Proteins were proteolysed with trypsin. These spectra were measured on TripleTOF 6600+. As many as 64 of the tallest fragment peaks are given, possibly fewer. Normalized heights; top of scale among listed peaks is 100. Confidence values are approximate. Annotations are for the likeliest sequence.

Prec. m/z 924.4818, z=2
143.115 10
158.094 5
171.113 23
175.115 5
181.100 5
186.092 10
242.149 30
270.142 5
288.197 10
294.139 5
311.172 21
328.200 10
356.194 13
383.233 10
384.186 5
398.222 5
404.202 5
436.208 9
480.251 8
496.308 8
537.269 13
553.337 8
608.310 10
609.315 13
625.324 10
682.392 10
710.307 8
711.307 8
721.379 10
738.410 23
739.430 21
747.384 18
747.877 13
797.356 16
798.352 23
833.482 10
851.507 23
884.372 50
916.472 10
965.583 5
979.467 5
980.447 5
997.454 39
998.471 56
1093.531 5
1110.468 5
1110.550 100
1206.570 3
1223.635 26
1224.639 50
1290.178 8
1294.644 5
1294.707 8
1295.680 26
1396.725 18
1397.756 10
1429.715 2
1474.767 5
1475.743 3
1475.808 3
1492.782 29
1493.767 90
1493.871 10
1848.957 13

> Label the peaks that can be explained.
{"710.307": "y5", "797.356": "y6 +S", "884.372": "y7 +S", "997.454": "y8 +L", "1110.550": "y9 +L", "1223.635": "y10 +L", "1294.644": "y11 +A", "1492.782": "y13 +PT", "171.113": "b2 +GL", "242.149": "b3 +A", "356.194": "b4 +N", "625.324": "b7 +PTA", "738.410": "b8 +L", "851.507": "b9 +L", "1429.715": "b14", "158.094": "y1-NH3", "979.467": "y8-H2O", "980.447": "y8-NH3", "1093.531": "y9-NH3", "1474.767": "y13-H2O", "1475.743": "y13-NH3", "537.269": "b6-NH3", "608.310": "b7-NH3", "721.379": "b8-NH3", "833.482": "b9-H2O", "328.200": "a4", "270.142": "internal-PTA", "384.186": "internal-ANPT"}

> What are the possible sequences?
GLANPTALLLSSC[Carbamidomethyl]MMLR
Match probability: 0.99

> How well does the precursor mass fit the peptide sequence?
The expected m/z is 924.4806, making the error +1.3 ppm.